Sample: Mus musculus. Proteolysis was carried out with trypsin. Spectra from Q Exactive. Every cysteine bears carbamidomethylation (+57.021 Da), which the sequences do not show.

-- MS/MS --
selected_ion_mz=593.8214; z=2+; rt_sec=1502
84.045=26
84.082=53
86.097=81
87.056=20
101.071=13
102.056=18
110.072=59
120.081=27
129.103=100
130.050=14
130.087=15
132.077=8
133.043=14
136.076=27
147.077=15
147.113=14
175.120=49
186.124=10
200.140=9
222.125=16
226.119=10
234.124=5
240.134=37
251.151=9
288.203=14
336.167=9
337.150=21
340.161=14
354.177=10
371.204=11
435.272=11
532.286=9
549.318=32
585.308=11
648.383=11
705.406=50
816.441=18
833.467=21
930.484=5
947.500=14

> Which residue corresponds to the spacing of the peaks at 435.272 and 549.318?
The gap amounts to 114.046; the matching residue is asparagine (N) at residue mass 114.043.

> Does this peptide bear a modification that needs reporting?
Yes, namely cyclisation to pyroglutamate on the N-terminus.

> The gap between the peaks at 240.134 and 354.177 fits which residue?
The distance between the peaks is 114.043, which fits the residue mass of asparagine (N), 114.043.

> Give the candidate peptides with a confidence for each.
(-17.03)-QKNQGVNFLR
Reliability: secure, 99%

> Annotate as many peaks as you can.
86.10 [Imm-L/I], 84.08 [Imm-K-NH3], 705.41 [y(6)], 175.12 [y(1)], 240.13 [b(2)], 549.32 [y(4)], 120.08 [Imm-F], 84.05 [a(1)], 337.15 [b(3)-NH3], 833.47 [y(7)], 87.06 [Imm-N], 816.44 [y(7)-NH3], 222.13 [b(2)-H2O], 947.50 [y(8)], 288.20 [y(2)], 101.07 [Imm-Q], 648.38 [y(5)], 585.31 [precursor-NH3 2+], 435.27 [y(3)], 371.20 [int KNQ], 354.18 [b(3)], 336.17 [b(3)-H2O], 532.29 [y(4)-NH3], 930.48 [y(8)-NH3]

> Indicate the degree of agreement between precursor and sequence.
Using the theoretical m/z of 593.8200, one obtains an error of +2.4 ppm.

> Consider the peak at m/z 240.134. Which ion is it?
m/z 240.134: b(2), the first 2 residues (QK), charge 1+.

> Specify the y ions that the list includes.
y1, y2, y3, y4, y5, y6, y7 and y8.

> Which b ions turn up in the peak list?
b2 and b3.